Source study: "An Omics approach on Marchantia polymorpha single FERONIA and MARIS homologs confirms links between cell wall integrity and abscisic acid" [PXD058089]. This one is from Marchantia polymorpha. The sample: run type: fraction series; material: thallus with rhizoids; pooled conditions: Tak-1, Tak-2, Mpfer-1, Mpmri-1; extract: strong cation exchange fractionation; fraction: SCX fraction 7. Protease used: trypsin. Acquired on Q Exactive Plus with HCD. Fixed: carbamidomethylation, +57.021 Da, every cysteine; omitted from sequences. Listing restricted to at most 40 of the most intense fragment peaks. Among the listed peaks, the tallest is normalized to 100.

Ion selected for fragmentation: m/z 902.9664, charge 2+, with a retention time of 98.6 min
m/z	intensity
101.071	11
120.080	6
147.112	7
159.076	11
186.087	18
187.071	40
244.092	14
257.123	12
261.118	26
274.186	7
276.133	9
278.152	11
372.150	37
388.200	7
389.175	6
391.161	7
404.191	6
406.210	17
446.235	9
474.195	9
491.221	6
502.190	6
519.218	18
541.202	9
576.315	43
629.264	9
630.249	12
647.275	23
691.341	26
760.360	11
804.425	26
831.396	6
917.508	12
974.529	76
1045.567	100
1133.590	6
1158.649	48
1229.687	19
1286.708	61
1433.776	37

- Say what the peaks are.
  101.071 immonium Q
120.080 immonium F
147.112 y1
159.076 a2
186.087 GQ internal
187.071 b2
244.092 b3
257.123 AGQ internal
276.133 QF internal
278.152 y2
372.150 b4
388.200 y3-H2O
404.191 AGQF internal
406.210 y3
491.221 a5
502.190 b5-NH3
519.218 b5
576.315 y5
629.264 b7-H2O
630.249 b7-NH3
647.275 b7
691.341 y6
760.360 b8
804.425 y7
831.396 b9
917.508 y8
974.529 y9
1045.567 y10
1158.649 y11
1229.687 y12
1286.708 y13
1433.776 y14

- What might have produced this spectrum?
  DAGQFGAIAGLLDGLQMK [near certain]

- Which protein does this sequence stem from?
  FAS1 domain-containing protein (Mp_1g16270, A0AAF6AQS1), residues 82 to 99; number of other genes with the same peptide: 1.